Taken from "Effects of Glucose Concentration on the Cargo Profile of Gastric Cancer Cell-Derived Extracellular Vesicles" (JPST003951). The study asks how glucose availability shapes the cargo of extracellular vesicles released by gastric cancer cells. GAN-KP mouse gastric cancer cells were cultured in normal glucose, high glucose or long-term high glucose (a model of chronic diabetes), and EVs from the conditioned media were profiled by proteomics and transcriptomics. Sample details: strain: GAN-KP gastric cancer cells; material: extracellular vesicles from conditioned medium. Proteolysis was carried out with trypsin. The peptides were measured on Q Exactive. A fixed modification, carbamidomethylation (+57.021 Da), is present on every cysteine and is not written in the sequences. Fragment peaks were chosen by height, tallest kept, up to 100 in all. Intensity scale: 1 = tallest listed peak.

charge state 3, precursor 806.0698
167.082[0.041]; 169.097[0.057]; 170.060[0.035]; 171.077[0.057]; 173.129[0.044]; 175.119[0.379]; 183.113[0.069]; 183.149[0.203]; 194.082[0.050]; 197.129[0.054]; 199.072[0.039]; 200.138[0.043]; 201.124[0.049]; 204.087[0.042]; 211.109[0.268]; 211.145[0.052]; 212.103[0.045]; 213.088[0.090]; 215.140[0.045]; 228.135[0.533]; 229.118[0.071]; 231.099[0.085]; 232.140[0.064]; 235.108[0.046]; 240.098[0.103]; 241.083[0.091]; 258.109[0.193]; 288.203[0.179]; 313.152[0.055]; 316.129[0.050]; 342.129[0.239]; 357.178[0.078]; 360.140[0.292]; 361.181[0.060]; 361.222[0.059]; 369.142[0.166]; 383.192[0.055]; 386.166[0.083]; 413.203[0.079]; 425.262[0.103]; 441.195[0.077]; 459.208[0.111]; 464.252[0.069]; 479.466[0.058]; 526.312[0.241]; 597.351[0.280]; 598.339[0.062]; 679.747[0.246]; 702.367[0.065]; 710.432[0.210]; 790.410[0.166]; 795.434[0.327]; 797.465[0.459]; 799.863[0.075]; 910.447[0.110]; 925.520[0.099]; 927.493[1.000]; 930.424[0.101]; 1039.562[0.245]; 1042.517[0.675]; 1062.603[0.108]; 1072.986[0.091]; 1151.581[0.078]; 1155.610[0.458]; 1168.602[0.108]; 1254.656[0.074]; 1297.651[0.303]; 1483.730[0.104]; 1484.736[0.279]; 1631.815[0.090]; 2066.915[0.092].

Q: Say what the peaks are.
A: 175.119 (y1 +R); 288.203 (y2 +I); 425.262 (y3 +H); 526.312 (y4 +T); 597.351 (y5 +A); 710.432 (y6 +L); 797.465 (y7 +S); 925.520 (y8 +Q); 1039.562 (y9 +N); 1168.602 (y10 +E); 1297.651 (y11 +E); 1483.730 (y12 +W); 228.135 (b2 +VQ); 357.178 (b3 +E); 1151.581 (y10-NH3); 211.109 (b2-NH3); 200.138 (a2); 386.166 (QEQ internal)

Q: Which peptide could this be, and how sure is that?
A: VQEQLTSFWEENQSLATHIR (0.99)

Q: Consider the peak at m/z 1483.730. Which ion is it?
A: m/z 1483.730 is labelled y12, which refers to the last 12 residues (WEENQSLATHIR), charge 1+.

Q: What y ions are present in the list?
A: y1, y2, y3, y4, y5, y6, y7, y8, y9, y10, y11 and y12.

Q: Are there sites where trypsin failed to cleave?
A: Zero.

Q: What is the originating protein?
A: Laminin subunit alpha-5 (Lama5, Q61001), residues 2354 to 2373 (not unique: other genes encoding it, 1).